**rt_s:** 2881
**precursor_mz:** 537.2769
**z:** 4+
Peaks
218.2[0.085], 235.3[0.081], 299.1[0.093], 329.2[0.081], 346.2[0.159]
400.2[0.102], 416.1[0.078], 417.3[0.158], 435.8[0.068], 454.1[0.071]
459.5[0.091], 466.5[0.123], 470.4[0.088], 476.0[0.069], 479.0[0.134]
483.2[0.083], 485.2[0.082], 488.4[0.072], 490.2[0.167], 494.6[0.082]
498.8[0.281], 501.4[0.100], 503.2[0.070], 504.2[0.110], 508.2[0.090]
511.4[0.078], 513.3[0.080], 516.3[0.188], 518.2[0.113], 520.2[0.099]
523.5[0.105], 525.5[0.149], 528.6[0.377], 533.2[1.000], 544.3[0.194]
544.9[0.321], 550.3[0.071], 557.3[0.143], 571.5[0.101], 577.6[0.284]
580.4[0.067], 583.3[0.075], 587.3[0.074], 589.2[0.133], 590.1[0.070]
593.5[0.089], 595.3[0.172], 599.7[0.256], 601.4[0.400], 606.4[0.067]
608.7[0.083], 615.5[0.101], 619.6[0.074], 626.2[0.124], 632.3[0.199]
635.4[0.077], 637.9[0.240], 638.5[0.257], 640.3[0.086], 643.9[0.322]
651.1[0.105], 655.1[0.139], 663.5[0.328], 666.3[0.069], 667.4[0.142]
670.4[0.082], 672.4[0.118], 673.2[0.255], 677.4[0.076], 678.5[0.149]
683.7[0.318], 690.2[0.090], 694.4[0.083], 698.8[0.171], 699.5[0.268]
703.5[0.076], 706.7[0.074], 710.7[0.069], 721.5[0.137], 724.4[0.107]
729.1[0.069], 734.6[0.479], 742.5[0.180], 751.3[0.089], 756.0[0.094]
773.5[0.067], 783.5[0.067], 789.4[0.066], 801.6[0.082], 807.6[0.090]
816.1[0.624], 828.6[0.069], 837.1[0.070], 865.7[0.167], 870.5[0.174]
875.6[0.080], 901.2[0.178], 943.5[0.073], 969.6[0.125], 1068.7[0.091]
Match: C[Carbamidomethyl]GQAVYAAEKVVGAGKSWHK
P(correct): 99%
Competing matches: none
Modifications: carbamidomethylation on C1; Monoisotopic mass: 2145.0789 Da; Intensity explained: 35%; Protein match: Cysteine and glycine-rich protein 1 (CSRP1, A0A6J0STL3); Position in protein: 122-141; Taxon: Pogona vitticeps; Observed mass: 2145.078 Da
Marked peaks:
mz,ion
533.2,precursor-H2O(4+)
816.1,y15(2+)
734.6,y14(2+)
601.4,y17(3+)
663.5,y12(2+)
643.9,y18(3+)
516.3,b5
742.5,y6
901.2,y17(2+)
870.5,y8
865.7,y16(2+)
346.2,b3
417.3,b4
557.3,y4
969.6,y9
724.4,y6-H2O
1068.7,y10
470.4,y3
218.2,b2
329.2,b3-NH3
580.4,b11-H2O(2+)

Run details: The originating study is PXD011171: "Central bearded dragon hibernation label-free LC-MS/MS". Sample origin: Pogona vitticeps. Tissue homogenized in RIPA buffer with protease inhibitors, trypsin digestion, nanoLC C18 60 min gradient, Orbitrap Fusion Lumos positive DDA, HCD with ion-trap MS2, label-free quantification, Mascot search. Proteolysis: trypsin. Acquisition instrument: Orbitrap Fusion Lumos. Fragment masses are of low resolution, good to about 0.5 m/z.